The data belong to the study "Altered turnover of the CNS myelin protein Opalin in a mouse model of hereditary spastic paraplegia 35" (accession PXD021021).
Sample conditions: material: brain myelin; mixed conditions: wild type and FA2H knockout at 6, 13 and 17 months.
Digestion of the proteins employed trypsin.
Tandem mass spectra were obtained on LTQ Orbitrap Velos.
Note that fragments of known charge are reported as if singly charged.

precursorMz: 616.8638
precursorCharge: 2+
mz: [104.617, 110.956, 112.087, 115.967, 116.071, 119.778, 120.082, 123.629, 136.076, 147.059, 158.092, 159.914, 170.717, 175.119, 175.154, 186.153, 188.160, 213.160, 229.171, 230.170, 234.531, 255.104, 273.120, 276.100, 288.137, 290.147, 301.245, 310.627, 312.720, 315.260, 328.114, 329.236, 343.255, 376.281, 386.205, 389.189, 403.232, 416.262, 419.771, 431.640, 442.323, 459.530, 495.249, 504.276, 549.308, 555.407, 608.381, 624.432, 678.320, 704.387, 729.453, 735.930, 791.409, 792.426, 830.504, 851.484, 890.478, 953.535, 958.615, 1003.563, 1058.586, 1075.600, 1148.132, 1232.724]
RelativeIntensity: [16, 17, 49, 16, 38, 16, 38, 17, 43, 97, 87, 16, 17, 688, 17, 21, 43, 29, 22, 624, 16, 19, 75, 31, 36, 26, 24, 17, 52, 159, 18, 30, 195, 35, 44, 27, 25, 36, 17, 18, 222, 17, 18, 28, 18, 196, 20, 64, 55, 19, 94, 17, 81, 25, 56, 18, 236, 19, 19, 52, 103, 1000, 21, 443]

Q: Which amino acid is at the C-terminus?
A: That is arginine (R).

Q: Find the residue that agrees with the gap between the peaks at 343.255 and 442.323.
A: The residue matching the gap of 99.068 is valine (V), residue mass 99.068.

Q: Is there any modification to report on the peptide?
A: Yes, report a TMT 6/10/11-plex tag on the N-terminus and propionamide on C4.

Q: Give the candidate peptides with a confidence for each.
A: [TMT6plex]-IVLC[Propionamide]TLDR (0.99)

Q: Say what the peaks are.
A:
m/z 175.119: y1
m/z 290.147: y2
m/z 403.232: y3
m/z 504.276: y4
m/z 678.320: y5
m/z 791.409: y6
m/z 890.478: y7
m/z 343.255: b1
m/z 442.323: b2
m/z 555.407: b3
m/z 729.453: b4
m/z 830.504: b5
m/z 158.092: y1-NH3
m/z 273.120: y2-NH3
m/z 386.205: y3-NH3
m/z 315.260: a1
m/z 1232.724: prec
m/z 213.160: internal VL
m/z 276.100: internal C[Propionamide]T
m/z 288.137: internal LC[Propionamide]
m/z 389.189: internal LC[Propionamide]T
m/z 112.087: imm. R-NH3
m/z 230.170: whole tag

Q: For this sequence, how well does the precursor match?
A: A theoretical m/z of 616.8653 puts the error at -2.5 ppm.

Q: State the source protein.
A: Apoptosis-inducing factor 3 (Aifm3, Q3TY86), residues 222 to 229.

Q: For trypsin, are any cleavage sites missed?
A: None.

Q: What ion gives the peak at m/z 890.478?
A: m/z: 890.478 | Ion: y7 | Description: the last 7 residues (VLCTLDR), charge 1+